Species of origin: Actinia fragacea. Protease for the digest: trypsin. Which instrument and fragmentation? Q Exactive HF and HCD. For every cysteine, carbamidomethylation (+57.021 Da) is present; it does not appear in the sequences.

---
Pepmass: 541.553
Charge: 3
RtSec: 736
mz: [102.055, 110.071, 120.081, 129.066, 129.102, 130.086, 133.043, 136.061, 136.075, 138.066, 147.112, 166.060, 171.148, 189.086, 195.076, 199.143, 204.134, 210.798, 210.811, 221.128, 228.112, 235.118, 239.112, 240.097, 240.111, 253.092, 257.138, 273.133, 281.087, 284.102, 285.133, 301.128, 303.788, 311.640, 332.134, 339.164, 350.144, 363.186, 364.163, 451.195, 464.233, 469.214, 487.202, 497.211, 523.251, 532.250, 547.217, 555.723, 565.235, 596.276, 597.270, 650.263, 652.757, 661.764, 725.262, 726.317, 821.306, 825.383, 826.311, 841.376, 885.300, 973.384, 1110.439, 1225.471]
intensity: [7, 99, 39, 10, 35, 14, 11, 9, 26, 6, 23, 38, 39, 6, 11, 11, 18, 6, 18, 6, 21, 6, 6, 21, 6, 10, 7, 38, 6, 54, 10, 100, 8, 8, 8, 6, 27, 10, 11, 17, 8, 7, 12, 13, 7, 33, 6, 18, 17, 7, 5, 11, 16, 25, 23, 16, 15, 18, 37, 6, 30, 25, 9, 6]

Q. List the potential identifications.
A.
* YHPDHFTCNSCGK	99%

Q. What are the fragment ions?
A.
147.112 y1
204.134 y2
364.163 y3
451.195 y4
565.235 y5
725.262 y6
826.311 y7
973.384 y8
487.202 y8++
1110.439 y9
555.723 y9++
1225.471 y10
661.764 y11++
301.128 b2
650.263 b5
129.102 y1-H2O
130.086 y1-NH3
547.217 y9-NH3++
652.757 y11-H2O++
273.133 a2
235.118 internal HP
253.092 internal DH
257.138 internal HF-CO
285.133 internal HF
350.144 internal HPD
497.211 internal PDHF
110.071 imm H
120.081 imm F
133.043 imm C(cam)
136.075 imm Y

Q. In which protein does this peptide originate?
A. PDZ and LIM domain protein 5-like isoform X2 (LOC116308055, A0A6P8J3P7, Actinia tenebrosa), residues 491 to 503.

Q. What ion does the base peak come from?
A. m/z 301.128 is due to b2, that is, the first 2 residues (YH), charge 1+.